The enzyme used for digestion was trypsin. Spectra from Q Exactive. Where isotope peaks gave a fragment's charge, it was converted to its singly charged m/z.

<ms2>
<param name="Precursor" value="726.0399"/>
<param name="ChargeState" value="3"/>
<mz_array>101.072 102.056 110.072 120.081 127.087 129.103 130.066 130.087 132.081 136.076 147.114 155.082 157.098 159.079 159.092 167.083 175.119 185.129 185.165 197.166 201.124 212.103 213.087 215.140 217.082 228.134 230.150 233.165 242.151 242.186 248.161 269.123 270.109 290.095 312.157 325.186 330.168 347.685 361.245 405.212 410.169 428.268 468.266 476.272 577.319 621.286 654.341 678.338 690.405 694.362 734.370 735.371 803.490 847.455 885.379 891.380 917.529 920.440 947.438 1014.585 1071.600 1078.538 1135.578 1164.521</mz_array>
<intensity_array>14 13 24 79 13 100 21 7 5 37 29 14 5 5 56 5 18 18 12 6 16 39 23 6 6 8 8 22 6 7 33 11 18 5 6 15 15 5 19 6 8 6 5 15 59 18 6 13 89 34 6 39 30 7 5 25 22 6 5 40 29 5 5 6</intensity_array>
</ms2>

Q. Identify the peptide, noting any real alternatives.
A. KIWCFGPDGTGPNILTDITK
Confidence in the match: 0.99
Also possible: none in contention

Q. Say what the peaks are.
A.
imm(F)	120.081
internal GP-CO	127.087
y1-H2O	129.103
y1-NH3	130.087
y1	147.114
internal GP	155.082
internal GT	159.079
imm(W)	159.092
internal PN	212.103
internal PD	213.087
internal LT	215.140
internal TD	217.082
internal NI	228.134
y2-H2O	230.150
b2	242.186
y2	248.161
internal GPN	269.123
internal GPD	270.109
internal WC	290.095
internal LTD-H2O	312.157
internal PNI	325.186
internal LTD	330.168
y3	361.245
b3	428.268
y4	476.272
y5	577.319
b12-H2O++	621.286
b5	678.338
y6	690.405
b6	735.371
y7	803.490
y8	917.529
b8	947.438
y9	1014.585
y10	1071.600